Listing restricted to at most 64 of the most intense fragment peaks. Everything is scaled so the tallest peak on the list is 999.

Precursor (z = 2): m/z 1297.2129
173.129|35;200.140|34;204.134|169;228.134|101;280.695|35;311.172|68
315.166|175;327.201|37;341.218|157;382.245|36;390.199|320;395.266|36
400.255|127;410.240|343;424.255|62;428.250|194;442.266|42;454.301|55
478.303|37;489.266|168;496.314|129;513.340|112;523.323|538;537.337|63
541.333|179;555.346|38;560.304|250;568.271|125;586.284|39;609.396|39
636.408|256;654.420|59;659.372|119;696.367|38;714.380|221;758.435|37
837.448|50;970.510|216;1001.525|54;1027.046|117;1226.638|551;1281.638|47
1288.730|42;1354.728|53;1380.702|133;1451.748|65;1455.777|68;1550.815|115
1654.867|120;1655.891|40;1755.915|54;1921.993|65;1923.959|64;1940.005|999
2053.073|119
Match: TVGGILLPSTAQTKPQGGEVVAVGEGK - 0.99
Mods: none
Theoretical neutral mass: 2592.4123 Da
Error: -0.4 ppm
Matched intensity: 80%
Protein's organism: Cajanus cajan
Stretches of unproven order: T1-G4, P8-S9, A11-Q12, P15-Q16, G17-E19, G24-E25, G26-K27
Explained peaks: a2 173.129, y2 204.134, int GGI 228.134, b4 315.166, int TKP 327.201, int GGIL 341.218, y4 390.199, a5 400.255, b5-H2O 410.240, b5 428.250, y5 489.266, a6 513.340, b6-H2O 523.323, b6 541.333, y6 560.304, int PQGGEV 568.271, int PSTAQT 586.284, b7-H2O 636.408, b7 654.420, y7 659.372, y8 758.435, y20^2 970.510, y11 1001.525, y21^2 1027.046, y13 1226.638, y14 1354.728, y15 1455.777, y17 1654.867, y18 1755.915, y20-H2O 1921.993, y20 1940.005, y21 2053.073

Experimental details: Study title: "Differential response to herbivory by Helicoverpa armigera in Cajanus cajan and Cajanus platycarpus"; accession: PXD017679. The sample was sourced from Cajanus cajan. Conditions of this sample: material: leaf. Proteins were digested with trypsin. Recorded on Q Exactive HF.